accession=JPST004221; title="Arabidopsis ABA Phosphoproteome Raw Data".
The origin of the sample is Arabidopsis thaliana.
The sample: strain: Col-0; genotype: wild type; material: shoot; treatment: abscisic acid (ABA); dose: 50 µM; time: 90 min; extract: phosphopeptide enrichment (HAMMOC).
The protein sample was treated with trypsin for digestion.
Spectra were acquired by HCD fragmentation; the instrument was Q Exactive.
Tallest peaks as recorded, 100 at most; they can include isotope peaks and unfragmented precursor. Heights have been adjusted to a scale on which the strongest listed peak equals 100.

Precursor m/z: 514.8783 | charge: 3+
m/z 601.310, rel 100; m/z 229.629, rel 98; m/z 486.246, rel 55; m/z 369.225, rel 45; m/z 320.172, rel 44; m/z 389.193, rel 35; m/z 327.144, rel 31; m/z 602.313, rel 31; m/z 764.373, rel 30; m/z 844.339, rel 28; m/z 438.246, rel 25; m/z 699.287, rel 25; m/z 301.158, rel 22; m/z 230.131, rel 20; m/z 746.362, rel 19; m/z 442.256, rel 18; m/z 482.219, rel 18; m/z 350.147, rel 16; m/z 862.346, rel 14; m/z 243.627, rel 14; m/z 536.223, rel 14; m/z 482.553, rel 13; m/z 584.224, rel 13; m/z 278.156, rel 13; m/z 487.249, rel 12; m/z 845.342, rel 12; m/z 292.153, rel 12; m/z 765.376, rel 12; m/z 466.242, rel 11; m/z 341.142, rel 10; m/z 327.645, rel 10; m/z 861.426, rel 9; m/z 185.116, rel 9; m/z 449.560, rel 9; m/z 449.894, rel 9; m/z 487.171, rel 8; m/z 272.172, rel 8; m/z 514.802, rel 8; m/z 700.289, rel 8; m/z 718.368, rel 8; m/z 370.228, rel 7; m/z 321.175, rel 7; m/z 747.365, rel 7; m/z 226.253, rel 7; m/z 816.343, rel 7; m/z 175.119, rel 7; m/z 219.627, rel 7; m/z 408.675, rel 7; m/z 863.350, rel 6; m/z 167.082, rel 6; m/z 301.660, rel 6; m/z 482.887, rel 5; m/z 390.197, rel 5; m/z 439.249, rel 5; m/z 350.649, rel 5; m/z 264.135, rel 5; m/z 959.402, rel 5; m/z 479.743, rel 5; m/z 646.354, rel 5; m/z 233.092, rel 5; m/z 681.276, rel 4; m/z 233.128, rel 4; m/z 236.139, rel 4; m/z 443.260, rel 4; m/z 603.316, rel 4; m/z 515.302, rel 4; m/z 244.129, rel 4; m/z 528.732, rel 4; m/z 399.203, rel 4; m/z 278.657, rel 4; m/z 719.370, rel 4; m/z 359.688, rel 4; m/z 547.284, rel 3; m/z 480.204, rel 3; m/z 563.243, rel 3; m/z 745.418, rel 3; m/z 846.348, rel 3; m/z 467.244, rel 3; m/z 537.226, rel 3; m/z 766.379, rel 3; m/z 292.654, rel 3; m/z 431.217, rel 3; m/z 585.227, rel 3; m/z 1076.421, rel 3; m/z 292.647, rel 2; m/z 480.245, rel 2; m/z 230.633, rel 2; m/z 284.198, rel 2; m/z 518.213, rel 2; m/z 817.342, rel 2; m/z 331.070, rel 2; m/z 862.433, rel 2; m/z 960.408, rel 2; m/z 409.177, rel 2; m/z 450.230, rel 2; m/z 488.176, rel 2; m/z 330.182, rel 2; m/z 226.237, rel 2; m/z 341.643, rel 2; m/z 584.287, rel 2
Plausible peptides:
- RYS[Phospho]PPYYS[Phospho]PPR, near certain, 99%
PTMs: phosphorylation on S3 and phosphorylation on S8
Formula: C65H93N17O23P2
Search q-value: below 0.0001
Observed mass: 1541.613 Da
Order not fixed by the main ion series: R1-Y2
Explained peaks: y1 (175.119), y2 (272.172), y3 (369.225), y3^2 (185.116), y4 (536.223), y5 (699.287), y5^2 (350.147), y6 (862.346), y7 (959.402), y7^2 (480.204), y8^2 (528.732), b2 (320.172), b3 (487.171), b4 (584.224), b5 (681.276), b5^2 (341.142), b6 (844.339), y4-98 (438.246), y4-18 (518.213), y4-98^2 (219.627), y5-98 (601.310), y5-98^2 (301.158), y6-98 (764.373), y7-98 (861.426), y7-98^2 (431.217), y8-98^2 (479.743), y9-98^2 (563.243), b3-98 (389.193), b4-98 (486.246), b4-98^2 (243.627), b5-98^2 (292.153), b6-98 (746.362), b8-98 (1076.421), a6 (816.343), prec-98^3 (482.219), internal-YS[Phospho] (331.070), b4-98^2 isotope (244.129), b5-98^2 isotope (292.654), y5-98^2 isotope (301.660), b2 isotope (321.175), b5^2 isotope (341.643), y5^2 isotope (350.649), y3 isotope (370.228), b3-98 isotope (390.197), y4-98 isotope (439.249), y8-98^2 isotope (480.245), prec-98^3 isotope (482.553), prec-98^3 2nd isotope (482.887), b4-98 isotope (487.249), b3 isotope (488.176), y4 isotope (537.226), b4 isotope (585.227), y5-98 isotope (602.313), y5-98 2nd isotope (603.316), y5 isotope (700.289), b6-98 isotope (747.365), y6-98 isotope (765.376), y6-98 2nd isotope (766.379), a6 isotope (817.342), b6 isotope (845.342), b6 2nd isotope (846.348), y7-98 isotope (862.433), y6 isotope (863.350), y7 isotope (960.408)
Looks chimeric with: VALVVVTGDR/2 at m/z 514.81, with b3 (284.198), y5 (547.284), y6 (646.354), y7 (745.418)